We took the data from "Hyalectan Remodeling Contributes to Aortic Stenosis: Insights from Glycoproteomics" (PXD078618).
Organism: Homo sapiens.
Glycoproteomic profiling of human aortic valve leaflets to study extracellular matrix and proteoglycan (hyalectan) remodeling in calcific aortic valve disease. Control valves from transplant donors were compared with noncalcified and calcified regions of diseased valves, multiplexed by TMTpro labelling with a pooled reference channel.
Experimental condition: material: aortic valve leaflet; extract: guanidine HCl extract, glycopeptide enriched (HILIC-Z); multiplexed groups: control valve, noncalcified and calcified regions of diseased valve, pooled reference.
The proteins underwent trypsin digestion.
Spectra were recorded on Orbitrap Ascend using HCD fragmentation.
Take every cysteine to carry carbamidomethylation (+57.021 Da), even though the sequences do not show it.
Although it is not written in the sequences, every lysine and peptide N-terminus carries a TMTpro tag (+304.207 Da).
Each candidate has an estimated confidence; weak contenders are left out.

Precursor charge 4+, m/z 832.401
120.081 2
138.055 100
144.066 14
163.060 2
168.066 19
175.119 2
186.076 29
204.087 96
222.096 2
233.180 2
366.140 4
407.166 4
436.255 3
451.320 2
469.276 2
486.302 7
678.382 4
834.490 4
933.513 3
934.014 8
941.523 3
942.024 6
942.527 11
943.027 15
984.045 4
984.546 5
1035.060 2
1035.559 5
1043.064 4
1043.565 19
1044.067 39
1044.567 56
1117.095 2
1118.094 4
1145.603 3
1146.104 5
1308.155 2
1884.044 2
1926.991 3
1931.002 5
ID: MIENGSLSFLPTLR with an N-glycan of about 1445 Da, composition not settled
Confidence: probable, 90%
Neutral mass: 3325.575 Da
Fragment ions:
| m/z | ion |
|---|---|
| 175.119 | y1 +R |
| 486.302 | y4 +PTL |
| 436.255 | b1 +M |
| 678.382 | b3 +IE |
| 469.276 | y4-NH3 |
| 138.055 | oxonium HexNAc fragment |
| 144.066 | oxonium HexNAc fragment |
| 168.066 | oxonium HexNAc-2H2O |
| 186.076 | oxonium HexNAc-H2O |
| 204.087 | oxonium HexNAc |
| 366.140 | oxonium HexHexNAc |
| 941.523 | Y0++ |
| 1043.064 | Y1++ |
| 120.081 | imm(F) |
| 942.024 | Y0++ 13C |
| 942.527 | Y0++ 13C2 |
| 943.027 | Y0++ 13C3 |